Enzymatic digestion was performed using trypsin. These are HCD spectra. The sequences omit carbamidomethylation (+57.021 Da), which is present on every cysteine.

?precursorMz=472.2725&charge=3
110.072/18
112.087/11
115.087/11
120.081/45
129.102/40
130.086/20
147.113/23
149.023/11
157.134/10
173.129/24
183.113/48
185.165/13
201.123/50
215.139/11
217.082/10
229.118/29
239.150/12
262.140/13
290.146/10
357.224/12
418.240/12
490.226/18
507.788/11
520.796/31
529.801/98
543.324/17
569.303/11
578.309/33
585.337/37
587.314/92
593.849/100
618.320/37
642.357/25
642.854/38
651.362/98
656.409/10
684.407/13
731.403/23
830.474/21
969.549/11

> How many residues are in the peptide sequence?
Peptide length = 12 residues.

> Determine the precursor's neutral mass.
The expression (m/z − 1.00728) × 3 evaluates to 1413.796 Da.

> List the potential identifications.
LDTVRVIAERDK (prob. 99%)

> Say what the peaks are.
112.087 imm. R-17, 129.102 y1-18, 130.086 y1-17, 147.113 y1, 201.123 a2, 217.082 internal DT, 229.118 b2, 262.140 y2, 357.224 internal TVR, 418.240 y3, 543.324 y9^2+, 585.337 b5, 593.849 y10^2+, 618.320 y5, 642.357 y11-18^2+, 642.854 y11-17^2+, 651.362 y11^2+, 656.409 a6, 684.407 b6, 731.403 y6, 830.474 y7, 969.549 y8-17

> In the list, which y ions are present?
y1, y2, y3, y5, y6, y7, y9, y10 and y11.

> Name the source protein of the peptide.
Tight junction protein ZO-3 (Tjp3, Q9QXY1), residues 654 to 665.

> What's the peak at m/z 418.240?
For m/z 418.240, the assignment is y3: the last 3 residues (RDK), charge 1+.